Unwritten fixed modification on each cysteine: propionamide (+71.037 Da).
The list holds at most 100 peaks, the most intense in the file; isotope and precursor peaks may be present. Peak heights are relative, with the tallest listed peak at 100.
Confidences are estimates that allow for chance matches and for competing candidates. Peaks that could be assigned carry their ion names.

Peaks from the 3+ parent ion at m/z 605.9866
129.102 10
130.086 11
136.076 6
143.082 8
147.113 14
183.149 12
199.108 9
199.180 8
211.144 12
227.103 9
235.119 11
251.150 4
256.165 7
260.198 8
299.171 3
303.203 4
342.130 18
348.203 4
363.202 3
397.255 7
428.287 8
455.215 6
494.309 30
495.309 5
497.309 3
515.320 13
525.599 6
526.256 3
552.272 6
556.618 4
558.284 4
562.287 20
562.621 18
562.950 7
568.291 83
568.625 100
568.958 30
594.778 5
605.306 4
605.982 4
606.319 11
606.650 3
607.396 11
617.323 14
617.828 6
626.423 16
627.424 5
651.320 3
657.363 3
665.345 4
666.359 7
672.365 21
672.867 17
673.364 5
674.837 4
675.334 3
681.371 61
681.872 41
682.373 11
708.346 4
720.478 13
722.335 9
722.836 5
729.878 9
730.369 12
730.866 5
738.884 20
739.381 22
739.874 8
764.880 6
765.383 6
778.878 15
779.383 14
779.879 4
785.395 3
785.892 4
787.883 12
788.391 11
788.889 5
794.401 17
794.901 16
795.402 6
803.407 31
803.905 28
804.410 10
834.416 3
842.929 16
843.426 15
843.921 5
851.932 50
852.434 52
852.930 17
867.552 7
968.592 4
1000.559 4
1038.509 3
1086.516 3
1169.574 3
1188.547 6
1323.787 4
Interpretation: not identified
Neutral mass: 1814.938 Da

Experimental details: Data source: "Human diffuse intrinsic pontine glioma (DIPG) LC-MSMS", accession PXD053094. Material from Homo sapiens was analysed. Recorded for this sample: material: anti-Flag immunoprecipitate from whole-cell lysate; extract: Flag affinity pull-down, SDS-PAGE gel bands. Digest: trypsin. Data were collected with HCD fragmentation on Q Exactive HF.